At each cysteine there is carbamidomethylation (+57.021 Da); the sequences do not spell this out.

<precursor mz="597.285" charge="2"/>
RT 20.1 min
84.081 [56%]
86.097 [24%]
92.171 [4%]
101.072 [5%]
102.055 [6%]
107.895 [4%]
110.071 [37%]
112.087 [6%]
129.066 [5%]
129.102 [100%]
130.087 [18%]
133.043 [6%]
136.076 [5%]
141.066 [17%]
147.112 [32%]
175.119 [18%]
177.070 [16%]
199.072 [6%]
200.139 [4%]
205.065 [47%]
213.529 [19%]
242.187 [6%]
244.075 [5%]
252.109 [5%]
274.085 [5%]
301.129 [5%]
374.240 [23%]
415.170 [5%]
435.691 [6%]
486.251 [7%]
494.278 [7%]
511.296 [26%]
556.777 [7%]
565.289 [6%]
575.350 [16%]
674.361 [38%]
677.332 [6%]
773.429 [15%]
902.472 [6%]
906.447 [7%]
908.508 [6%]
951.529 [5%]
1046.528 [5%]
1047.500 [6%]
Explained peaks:
147.112  y1 +K
374.240  y3 +NL
511.296  y4 +H
674.361  y5 +Y
773.429  y6 +V
902.472  y7 +E
1046.528  y9 +GS
205.065  b2 +M(+15.99)G
129.102  y1-H2O
130.087  y1-NH3
242.187  y2-H2O
494.278  y4-NH3
486.251  y8-H2O++
141.066  b2-CH4SO
274.085  b3-H2O
177.070  a2
565.289  p-CH4SO++
252.109  internal HN
301.129  internal YH
415.170  internal YHN
84.081  imm. K-NH3
86.097  imm. L/I
102.055  imm. E
110.071  imm. H
136.076  imm. Y
Candidates:
- M(+15.99)GSEVYHNLK: 99%
Formula: C51H80N14O17S; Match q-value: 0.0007; Species: Dreissena polymorpha; Precursor neutral mass: 1192.555 Da; Order not shown by the fragments: N8-L9

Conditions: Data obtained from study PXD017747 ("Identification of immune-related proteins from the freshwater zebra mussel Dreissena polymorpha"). The biological material was derived from Dreissena polymorpha. Peptides were generated by digestion with trypsin. Data were collected on Q Exactive HF.